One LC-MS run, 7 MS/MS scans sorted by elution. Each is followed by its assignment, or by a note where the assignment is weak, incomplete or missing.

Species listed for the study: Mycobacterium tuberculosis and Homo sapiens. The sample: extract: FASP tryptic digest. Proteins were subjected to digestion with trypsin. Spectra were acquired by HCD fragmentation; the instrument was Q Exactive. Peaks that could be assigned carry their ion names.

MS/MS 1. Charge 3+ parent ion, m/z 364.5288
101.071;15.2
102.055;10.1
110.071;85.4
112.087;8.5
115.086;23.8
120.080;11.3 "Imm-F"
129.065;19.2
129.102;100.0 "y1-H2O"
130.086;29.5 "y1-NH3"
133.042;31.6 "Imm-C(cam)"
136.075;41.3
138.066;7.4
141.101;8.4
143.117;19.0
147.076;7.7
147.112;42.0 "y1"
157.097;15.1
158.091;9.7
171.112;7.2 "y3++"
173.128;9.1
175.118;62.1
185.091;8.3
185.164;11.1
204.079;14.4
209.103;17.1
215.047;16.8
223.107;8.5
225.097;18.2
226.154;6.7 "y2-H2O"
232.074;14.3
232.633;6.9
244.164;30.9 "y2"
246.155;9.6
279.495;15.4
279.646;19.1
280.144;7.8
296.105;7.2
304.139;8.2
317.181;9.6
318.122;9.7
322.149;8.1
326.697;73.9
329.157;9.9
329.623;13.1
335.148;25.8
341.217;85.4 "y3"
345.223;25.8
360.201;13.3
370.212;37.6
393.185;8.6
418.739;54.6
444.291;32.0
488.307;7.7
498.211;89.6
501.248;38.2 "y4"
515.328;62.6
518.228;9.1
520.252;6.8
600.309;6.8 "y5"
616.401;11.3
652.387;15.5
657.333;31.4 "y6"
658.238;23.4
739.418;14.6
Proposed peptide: SFKAGVC[Carbamidomethyl]PPK as its M+1 isotope
Match confidence: 99%
Share of listed intensity explained: 28%
Source protein: Antileukoproteinase (SLPI, P03973)

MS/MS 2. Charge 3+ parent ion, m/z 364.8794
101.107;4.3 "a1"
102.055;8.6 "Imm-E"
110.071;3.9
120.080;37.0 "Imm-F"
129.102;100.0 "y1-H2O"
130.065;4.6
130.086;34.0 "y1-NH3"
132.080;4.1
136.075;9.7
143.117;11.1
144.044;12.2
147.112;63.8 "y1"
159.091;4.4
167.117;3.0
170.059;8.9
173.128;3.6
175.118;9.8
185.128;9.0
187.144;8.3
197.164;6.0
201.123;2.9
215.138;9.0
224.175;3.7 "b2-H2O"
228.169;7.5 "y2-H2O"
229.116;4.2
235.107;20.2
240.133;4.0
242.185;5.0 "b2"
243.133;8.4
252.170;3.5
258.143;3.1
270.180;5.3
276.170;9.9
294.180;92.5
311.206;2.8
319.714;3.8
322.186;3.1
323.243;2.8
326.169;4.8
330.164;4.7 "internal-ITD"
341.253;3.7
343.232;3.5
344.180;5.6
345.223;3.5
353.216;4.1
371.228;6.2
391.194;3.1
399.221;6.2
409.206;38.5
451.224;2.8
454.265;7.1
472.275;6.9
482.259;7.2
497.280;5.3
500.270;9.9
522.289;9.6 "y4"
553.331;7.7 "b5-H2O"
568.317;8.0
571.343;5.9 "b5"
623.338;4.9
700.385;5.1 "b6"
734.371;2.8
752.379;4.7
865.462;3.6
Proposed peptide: KLITDEFVK
Match confidence: 65%

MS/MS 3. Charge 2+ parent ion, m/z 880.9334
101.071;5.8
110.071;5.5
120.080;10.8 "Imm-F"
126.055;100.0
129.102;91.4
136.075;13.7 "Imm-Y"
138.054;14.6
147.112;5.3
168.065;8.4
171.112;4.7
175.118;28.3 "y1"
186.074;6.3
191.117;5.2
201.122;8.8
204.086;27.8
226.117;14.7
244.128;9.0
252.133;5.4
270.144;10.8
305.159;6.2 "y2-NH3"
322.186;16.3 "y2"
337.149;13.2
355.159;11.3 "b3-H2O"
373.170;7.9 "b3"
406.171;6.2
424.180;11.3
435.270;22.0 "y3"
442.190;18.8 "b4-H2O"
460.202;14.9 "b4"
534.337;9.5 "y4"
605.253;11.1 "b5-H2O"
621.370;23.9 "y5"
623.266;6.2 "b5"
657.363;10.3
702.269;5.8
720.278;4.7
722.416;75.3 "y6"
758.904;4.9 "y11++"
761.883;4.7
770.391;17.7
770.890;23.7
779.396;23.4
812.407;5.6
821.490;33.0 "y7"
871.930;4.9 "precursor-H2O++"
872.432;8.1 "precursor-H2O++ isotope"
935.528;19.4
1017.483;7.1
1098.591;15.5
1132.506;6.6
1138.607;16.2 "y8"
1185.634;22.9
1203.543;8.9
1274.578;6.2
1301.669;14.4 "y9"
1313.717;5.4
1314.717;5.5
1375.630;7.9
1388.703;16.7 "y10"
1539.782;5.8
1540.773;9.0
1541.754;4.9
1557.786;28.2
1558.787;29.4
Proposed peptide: EDKSYN[HexNAc]VTSVLFR
Match confidence: 90%
Share of listed intensity explained: 37%
Source protein: Neutrophil gelatinase-associated lipocalin (LCN2, P80188)

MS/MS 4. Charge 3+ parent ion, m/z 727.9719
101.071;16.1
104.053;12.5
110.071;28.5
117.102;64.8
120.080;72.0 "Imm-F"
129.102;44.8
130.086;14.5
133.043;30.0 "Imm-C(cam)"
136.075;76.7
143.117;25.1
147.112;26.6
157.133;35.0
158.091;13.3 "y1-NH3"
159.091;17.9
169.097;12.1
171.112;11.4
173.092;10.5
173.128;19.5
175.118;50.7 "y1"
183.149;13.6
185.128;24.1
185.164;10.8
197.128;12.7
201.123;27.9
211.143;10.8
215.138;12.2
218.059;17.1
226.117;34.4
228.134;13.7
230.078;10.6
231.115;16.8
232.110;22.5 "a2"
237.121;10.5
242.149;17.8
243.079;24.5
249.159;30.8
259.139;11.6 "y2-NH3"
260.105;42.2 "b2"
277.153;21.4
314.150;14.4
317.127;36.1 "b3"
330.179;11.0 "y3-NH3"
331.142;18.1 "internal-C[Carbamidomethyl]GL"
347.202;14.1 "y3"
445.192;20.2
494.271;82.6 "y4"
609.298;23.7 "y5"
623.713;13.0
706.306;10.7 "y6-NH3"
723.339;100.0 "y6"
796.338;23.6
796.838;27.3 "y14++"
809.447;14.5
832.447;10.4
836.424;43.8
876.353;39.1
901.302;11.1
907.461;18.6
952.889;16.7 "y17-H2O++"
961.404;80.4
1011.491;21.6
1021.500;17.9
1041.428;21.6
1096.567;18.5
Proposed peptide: VC[Carbamidomethyl]GLC[Carbamidomethyl]GNFDDIAVNDFATR + a calcium ion in place of two protons (+37.947 Da) (site open)
Match confidence: 40%

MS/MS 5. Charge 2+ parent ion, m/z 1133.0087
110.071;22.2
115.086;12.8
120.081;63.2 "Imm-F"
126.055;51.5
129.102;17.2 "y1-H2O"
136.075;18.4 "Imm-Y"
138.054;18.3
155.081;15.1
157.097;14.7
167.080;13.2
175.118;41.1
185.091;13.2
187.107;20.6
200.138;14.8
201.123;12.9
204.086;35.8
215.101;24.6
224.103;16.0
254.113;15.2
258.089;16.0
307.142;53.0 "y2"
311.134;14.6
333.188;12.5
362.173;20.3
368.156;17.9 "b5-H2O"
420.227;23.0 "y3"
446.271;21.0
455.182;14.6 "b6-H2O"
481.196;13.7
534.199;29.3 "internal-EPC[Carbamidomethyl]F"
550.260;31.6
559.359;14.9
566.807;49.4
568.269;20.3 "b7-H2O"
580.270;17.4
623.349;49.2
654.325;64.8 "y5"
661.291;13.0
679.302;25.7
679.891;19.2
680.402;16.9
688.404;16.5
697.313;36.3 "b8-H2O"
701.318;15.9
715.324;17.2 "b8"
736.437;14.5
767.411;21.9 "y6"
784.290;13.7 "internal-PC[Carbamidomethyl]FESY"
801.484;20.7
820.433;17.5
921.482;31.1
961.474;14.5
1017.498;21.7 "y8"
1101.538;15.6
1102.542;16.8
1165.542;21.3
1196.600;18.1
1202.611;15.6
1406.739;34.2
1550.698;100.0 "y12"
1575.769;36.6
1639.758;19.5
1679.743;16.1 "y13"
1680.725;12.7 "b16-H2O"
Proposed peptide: GSGPSSLEPC[Carbamidomethyl]FESYISFLC[Carbamidomethyl]K
Match confidence: 90%
Share of listed intensity explained: 36%
Source protein: Keratin, type II cytoskeletal 2 oral (KRT76, Q01546)

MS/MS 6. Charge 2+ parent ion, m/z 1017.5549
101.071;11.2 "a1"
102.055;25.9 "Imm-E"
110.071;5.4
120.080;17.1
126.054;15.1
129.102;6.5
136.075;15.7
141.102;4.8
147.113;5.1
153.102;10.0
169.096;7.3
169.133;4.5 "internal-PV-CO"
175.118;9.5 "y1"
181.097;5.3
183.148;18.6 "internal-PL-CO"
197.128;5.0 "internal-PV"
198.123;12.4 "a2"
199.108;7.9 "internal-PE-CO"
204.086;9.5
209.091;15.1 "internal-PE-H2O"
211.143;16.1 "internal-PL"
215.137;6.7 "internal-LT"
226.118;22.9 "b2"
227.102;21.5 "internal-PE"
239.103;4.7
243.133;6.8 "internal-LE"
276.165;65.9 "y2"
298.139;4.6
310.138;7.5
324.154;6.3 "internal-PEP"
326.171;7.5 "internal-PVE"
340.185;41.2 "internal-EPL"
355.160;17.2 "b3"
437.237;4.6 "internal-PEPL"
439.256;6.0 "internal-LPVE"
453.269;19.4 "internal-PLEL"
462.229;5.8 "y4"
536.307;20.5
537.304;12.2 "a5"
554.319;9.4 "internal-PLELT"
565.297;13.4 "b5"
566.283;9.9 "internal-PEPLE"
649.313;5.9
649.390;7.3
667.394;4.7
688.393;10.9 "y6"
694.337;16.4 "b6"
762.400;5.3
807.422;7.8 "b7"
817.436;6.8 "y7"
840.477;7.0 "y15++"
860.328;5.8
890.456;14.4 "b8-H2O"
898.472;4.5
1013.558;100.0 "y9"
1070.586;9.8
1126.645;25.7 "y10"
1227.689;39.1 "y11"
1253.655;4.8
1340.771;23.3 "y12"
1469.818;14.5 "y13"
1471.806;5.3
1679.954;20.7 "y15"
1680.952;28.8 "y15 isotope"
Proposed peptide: [Carbamidomethyl]-APEPLELTLPVELLADTR
Match confidence: 60%
Could also be: APE[Carbamidomethyl]PLELTLPVELLADTR, 10%
Positional isomers that this scan does not fully resolve.

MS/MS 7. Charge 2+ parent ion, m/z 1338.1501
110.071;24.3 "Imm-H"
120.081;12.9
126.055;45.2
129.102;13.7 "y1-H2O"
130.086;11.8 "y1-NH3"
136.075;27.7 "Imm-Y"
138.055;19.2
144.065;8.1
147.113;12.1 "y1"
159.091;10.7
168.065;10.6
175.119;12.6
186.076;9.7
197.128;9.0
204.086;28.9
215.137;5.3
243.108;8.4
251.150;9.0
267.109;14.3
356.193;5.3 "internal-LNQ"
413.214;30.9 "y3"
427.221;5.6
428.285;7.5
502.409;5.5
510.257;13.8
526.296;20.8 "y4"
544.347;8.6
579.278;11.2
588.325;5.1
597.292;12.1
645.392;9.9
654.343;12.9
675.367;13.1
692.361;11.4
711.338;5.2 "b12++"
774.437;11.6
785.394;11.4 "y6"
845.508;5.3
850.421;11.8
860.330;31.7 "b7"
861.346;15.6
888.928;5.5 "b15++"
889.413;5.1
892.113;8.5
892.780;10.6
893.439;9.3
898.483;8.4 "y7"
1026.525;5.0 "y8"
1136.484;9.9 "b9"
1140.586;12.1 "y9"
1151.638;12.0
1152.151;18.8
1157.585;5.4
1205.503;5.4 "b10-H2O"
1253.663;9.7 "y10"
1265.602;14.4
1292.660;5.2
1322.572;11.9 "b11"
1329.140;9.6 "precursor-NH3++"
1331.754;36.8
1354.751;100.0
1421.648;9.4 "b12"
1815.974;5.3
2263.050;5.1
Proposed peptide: RMPC[Carbamidomethyl]AEDYLSVVLNQLC[Carbamidomethyl]VLHEK as its M+1 isotope
Match confidence: 70%
Could also be: RMPC[Carbamidomethyl]AEDYLSVVLN[Deamidated]QLC[Carbamidomethyl]VLHEK, 10%
Either deamidation, or the instrument picked a heavier isotope.
Source protein: Albumin (ALB, P02768)